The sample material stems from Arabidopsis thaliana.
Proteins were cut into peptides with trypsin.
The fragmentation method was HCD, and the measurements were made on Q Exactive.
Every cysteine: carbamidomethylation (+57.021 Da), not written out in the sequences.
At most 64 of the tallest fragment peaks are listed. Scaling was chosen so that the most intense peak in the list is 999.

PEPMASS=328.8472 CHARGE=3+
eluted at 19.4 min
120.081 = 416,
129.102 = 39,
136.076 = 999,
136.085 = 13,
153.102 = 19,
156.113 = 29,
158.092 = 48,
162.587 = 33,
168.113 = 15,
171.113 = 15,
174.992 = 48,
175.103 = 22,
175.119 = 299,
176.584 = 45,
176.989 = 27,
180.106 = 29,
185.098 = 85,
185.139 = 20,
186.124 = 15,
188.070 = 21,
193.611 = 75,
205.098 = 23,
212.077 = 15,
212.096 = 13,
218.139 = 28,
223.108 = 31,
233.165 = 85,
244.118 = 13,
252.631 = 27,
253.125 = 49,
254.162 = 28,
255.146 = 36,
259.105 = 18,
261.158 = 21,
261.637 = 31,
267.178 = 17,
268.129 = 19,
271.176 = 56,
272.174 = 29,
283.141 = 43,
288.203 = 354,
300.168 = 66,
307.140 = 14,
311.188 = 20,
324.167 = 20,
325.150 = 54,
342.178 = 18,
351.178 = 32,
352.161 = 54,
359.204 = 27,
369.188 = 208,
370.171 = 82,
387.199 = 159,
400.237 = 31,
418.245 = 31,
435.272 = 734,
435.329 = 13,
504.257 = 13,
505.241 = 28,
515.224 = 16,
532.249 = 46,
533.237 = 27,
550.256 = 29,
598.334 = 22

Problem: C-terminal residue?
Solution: Arginine, written R.

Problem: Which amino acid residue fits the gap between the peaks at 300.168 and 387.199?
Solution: Here the gap is 87.031, a match for serine (S) with its residue mass of 87.032.

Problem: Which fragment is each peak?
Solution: Imm-F at 120.081 | Imm-Y at 136.076 | y1-NH3 at 158.092 | b2-H2O at 168.113 | y1 at 175.119 | b4-H2O 2+ at 185.098 | b2 at 186.124 | y3 2+ at 218.139 | FL-CO internal at 233.165 | GNS internal at 259.105 | FL internal at 261.158 | y2-NH3 at 271.176 | a3 at 272.174 | b3-NH3 at 283.141 | y2 at 288.203 | b3 at 300.168 | a4 at 359.204 | b4-H2O at 369.188 | b4-NH3 at 370.171 | b4 at 387.199 | y3-NH3 at 418.245 | y3 at 435.272 | b5-H2O at 532.249 | b5-NH3 at 533.237 | b5 at 550.256 | y4 at 598.334

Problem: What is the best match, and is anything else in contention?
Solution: KGNSYFLR
ID confidence: 0.99
Competing matches: -